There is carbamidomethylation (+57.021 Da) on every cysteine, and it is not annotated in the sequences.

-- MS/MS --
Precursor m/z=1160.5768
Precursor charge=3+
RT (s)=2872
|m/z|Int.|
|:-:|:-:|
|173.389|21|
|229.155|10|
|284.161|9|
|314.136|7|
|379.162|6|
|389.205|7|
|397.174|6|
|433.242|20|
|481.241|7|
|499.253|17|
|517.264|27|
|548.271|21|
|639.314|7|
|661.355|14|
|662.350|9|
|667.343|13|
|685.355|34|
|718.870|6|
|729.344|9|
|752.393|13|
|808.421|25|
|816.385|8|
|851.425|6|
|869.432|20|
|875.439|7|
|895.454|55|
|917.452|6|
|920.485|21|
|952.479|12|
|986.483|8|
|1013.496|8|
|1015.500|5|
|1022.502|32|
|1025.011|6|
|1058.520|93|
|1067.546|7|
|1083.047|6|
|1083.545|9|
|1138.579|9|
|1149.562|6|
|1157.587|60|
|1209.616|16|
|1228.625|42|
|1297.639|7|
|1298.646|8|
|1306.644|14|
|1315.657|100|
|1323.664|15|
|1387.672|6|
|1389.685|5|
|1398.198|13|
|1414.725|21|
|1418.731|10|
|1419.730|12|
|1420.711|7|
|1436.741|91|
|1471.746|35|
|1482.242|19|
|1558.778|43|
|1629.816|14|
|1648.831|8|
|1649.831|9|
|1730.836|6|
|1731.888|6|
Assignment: TSLSQPAPSPTAANLPDTTASGVSAVYSFLN[Deamidated]SQAK
How sure: very strong
Modifications: deamidation on N31; Elemental formula: C151H239N39O55; Monoisotopic mass: 3478.7104 Da; Mass error: -0.5 ppm; Intensity explained: 82%; Bond coverage: 23 of 34; From protein: Bacterial extracellular solute-binding protein (FEAC_09250, A0A0D8FVB3); Protein positions: 200-234; Protein's organism: Ferrimicrobium acidiphilum; Order taken from the database: T1-S4, P6-A7, P8-S9, P10-T11, P16-D17, S32-K35
Peaks accounted for:
- 284.161: b3-H2O
- 314.136: int PDT
- 389.205: b4
- 433.242: y4
- 499.253: b5-H2O
- 517.264: b5
- 548.271: y5
- 661.355: y6
- 667.343: b7-H2O
- 685.355: b7
- 808.421: y7
- 851.425: b9-H2O
- 869.432: b9
- 895.454: y8
- 1013.496: y20-H2O^2
- 1022.502: y20^2
- 1058.520: y9
- 1067.546: b11
- 1138.579: b12
- 1157.587: y10
- 1209.616: b13
- 1228.625: y11
- 1297.639: y12-H2O
- 1298.646: y12-H2O+i
- 1306.644: b14-NH3
- 1315.657: y12
- 1323.664: b14
- 1389.685: y28-NH3^2
- 1398.198: y28^2
- 1414.725: y13
- 1418.731: b15-H2O
- 1419.730: b15-NH3
- 1436.741: b15
- 1471.746: y14
- 1482.242: y30^2
- 1558.778: y15
- 1629.816: y16
- 1648.831: b17
- 1649.831: b17+i

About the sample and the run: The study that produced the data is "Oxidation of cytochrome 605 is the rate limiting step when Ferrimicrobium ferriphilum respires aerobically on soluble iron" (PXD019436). The sample is from Ferrimicrobium acidiphilum DSM 19497. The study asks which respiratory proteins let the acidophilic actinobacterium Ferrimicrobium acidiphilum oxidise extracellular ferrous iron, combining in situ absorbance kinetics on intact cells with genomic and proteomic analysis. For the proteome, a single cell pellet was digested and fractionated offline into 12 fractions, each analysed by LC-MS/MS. Enzymatic digestion was performed using trypsin. Fragmentation was carried out by HCD, with Orbitrap Fusion as the instrument.